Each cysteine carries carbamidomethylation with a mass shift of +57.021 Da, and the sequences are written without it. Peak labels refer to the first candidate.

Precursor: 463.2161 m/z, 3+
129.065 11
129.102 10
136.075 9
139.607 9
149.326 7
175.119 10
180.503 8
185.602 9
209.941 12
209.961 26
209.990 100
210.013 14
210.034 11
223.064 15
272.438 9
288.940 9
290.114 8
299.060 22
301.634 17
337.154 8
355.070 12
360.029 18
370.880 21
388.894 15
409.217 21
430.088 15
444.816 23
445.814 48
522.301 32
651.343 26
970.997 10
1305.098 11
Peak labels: 175.12 y1, 409.22 y3, 522.30 y4, 651.34 y5, 129.07 b2, 136.08 Imm-Y
Shortlist:
* GAKDM(ox)M(ox)AEIYAR, 90%
Formula: C57H94N16O20S2 | Calculated monoisotopic mass: 1386.6272 Da | Error: -0.5 ppm | Matched intensity: 19% | Bonds covered: 5 of 11 | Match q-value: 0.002 | Species: Dictyostelium discoideum | Order not fixed by the main ion series: G1-A2, K3-A7, Y10-A11

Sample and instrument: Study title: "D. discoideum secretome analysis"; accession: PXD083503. The sample originates from Dictyostelium discoideum. Proteolysis was carried out with trypsin. Mass spectrometer used: Q Exactive.